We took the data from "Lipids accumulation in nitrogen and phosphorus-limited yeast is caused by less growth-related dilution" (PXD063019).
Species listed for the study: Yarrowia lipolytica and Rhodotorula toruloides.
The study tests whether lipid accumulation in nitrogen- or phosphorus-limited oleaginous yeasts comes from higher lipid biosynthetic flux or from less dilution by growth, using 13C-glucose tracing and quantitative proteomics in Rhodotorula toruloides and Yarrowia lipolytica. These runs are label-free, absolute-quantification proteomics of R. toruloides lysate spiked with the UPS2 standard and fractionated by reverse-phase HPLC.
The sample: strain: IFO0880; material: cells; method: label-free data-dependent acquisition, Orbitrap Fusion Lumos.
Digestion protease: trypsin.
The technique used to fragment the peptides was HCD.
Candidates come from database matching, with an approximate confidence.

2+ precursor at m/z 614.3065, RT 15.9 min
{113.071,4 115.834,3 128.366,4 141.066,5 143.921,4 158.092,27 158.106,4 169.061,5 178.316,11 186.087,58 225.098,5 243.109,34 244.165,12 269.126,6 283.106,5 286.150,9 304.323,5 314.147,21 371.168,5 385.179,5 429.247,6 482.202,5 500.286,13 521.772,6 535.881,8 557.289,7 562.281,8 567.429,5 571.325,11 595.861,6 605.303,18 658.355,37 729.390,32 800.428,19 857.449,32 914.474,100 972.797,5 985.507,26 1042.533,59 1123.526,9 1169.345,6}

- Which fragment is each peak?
  244.165 is y2 +PK; 429.247 is y5 +GGA; 500.286 is y6 +A; 571.325 is y7 +A; 658.355 is y8 +S; 729.390 is y9 +A; 800.428 is y10 +A; 857.449 is y11 +G; 914.474 is y12 +G; 985.507 is y13 +A; 1042.533 is y14 +G; 521.772 is y14++; 557.289 is y15++ +A; 186.087 is b2 +NA; 243.109 is b3 +G; 314.147 is b4 +A; 371.168 is b5 +G; 169.061 is b2-NH3; 225.098 is b3-H2O; 482.202 is b7-NH3; 158.092 is a2; 286.150 is a4; 605.303 is precursor-H2O++

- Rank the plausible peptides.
  1. NAGAGGAASAAGGAPK - 99%

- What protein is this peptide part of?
  BY PROTMAP: gi|647396479|emb|CDR38723.1| RHTO0S03e12574g1_1 [Rhodosporidium toruloides] (FGENESH: predicted gene_17.26, A0A0K3CRI7, Rhodotorula toruloides), residues 30 to 45.

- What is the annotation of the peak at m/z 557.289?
  m/z 557.289, ion y15++, the last 15 residues (AGAGGAASAAGGAPK), charge 2+.